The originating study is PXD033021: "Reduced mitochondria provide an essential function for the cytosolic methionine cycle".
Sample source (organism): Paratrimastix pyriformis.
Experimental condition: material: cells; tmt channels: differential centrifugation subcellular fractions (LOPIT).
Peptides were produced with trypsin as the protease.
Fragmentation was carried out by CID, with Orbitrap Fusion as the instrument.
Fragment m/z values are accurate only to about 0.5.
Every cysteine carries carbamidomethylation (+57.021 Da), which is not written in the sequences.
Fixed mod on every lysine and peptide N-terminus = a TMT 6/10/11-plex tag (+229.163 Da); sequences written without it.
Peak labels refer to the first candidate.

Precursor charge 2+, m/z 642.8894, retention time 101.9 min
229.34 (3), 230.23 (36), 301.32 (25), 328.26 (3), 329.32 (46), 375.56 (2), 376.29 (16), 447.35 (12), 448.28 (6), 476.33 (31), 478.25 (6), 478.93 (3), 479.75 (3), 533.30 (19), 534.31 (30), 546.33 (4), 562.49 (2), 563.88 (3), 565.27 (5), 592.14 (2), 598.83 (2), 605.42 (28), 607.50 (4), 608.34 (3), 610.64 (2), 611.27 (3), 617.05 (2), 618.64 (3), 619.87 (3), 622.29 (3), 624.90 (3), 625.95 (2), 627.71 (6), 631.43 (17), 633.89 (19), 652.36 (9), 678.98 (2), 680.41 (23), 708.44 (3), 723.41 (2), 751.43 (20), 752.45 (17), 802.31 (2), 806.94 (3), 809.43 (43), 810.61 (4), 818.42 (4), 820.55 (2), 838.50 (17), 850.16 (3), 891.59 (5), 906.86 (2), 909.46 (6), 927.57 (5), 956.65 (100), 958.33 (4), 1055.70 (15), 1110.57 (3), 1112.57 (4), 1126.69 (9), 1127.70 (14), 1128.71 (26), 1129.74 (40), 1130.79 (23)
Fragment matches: {"301.32": "a1", "329.32": "b1", "376.29": "y1", "447.35": "y2", "476.33": "b2", "478.93": "y7 2+", "533.30": "b3", "534.31": "y3", "605.42": "y4", "633.89": "p-H2O 2+", "680.41": "b4", "723.41": "a5", "751.43": "b5", "752.45": "y5", "809.43": "y6", "810.61": "y6 isotope", "820.55": "b6-H2O", "838.50": "b6", "891.59": "b7-H2O", "909.46": "b7", "956.65": "y7"}
Suggested sequence: VFGFASAK (confidence 99%)
Formula: C56[13C]8H99N11[15N]2O14
Precursor mass error: -0.1 ppm
Matched intensity: 61%
Cleavages seen: 7 of 7
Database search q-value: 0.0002
Measured neutral mass: 1283.764 Da
Stretches of unproven order: none